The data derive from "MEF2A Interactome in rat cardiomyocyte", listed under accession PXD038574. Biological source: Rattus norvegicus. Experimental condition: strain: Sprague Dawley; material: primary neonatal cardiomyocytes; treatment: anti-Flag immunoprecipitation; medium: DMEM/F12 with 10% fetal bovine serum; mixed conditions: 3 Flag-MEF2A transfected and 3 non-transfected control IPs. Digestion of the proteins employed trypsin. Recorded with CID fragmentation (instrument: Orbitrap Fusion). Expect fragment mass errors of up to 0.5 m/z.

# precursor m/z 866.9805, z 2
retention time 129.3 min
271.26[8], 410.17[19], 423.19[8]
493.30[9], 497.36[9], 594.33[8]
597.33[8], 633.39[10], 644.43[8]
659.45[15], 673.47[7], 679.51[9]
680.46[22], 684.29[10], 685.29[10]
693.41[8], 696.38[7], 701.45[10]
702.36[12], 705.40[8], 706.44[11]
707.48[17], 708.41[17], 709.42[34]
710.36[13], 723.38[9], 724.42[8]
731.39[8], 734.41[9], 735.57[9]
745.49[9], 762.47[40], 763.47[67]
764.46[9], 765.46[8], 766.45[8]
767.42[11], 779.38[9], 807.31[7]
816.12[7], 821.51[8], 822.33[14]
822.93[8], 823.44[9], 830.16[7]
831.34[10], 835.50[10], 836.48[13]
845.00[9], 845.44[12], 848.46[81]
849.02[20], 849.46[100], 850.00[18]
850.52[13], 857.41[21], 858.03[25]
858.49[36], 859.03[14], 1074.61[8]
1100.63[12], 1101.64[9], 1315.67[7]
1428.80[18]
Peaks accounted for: y5 (659.45), y9 (1100.63), b3 +[iTRAQ8plex]-NTL (633.39), b7 (1074.61), y2-NH3 (271.26), b5-NH3 (857.41), b10-NH3 (1428.80), precursor-H2O^2 (858.03), y9 iso1 (1101.64)
Best hit: [iTRAQ8plex]-NTLLQAELEELR (0.90)
Elemental formula: C68[13C]7H129N20[15N]O25; Theoretical neutral mass: 1731.9674 Da; Error: -12.1 ppm; Share of listed intensity explained: 13%; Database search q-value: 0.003; Measured neutral mass: 1731.946 Da